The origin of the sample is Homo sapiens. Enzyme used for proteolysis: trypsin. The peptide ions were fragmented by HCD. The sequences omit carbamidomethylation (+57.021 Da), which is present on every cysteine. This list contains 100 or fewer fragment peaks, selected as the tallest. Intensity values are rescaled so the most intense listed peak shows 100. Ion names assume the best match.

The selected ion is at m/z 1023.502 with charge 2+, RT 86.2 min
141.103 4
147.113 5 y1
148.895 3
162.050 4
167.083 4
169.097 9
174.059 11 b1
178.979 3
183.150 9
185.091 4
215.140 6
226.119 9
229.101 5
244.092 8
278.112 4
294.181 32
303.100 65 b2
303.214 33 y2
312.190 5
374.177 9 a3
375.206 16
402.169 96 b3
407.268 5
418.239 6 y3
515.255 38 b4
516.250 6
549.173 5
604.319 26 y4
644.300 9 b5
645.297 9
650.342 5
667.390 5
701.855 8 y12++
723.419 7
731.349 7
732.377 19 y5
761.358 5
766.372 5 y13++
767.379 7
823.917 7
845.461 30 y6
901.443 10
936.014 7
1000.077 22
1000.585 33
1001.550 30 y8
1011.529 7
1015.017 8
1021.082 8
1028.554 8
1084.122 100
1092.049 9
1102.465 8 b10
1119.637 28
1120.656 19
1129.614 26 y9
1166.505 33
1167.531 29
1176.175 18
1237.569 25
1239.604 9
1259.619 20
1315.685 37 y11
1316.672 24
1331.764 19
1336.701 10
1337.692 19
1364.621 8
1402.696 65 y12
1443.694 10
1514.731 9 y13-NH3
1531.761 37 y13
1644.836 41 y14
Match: [+42.0106]-MEVLESGEQGVLQWDRK
Confidence in the match: 99%
Modifications: acetylation on the N-terminus; Bond coverage: 15 of 16; From protein: Cyclic AMP-responsive element-binding protein 3-like protein 2 (CREB3L2, Q70SY1); Location: 1-17; Organism: Homo sapiens; Neutral mass: 2044.989 Da; Stretches of unproven order: G7-E8